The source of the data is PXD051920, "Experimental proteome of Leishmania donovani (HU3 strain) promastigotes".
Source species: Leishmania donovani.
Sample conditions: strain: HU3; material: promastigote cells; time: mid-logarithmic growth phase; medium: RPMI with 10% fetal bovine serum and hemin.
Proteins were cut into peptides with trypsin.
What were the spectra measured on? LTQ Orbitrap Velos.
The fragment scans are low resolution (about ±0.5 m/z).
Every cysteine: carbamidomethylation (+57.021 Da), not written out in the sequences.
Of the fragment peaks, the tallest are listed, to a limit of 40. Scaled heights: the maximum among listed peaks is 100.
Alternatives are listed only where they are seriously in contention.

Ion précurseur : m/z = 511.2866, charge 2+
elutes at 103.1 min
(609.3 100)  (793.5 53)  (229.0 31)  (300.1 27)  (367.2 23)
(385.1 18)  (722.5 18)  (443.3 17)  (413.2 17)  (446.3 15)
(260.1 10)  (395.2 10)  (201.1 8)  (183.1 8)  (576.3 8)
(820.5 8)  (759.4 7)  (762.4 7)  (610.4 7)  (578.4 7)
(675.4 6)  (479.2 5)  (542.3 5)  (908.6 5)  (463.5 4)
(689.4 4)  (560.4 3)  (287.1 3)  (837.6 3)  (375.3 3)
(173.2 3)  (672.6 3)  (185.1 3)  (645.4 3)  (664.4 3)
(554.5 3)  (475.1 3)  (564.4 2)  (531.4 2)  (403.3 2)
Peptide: LDAIYADIK 99%
Modifications: none; Share of listed intensity explained: 68%; Cleavages seen: 7 of 8; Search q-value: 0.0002; Neutral mass: 1020.559 Da; Order not fixed by the main ion series: I8-K9
Assignments: a2 (201.1), b2 (229.0), y2 (260.1), b3 (300.1), y3 (375.3), b4-H2O (395.2), b4 (413.2), y4 (446.3), b5 (576.3), y5 (609.3), y5 13C (610.4), y6 (722.5), b7 (762.4), y7 (793.5), y8 (908.6)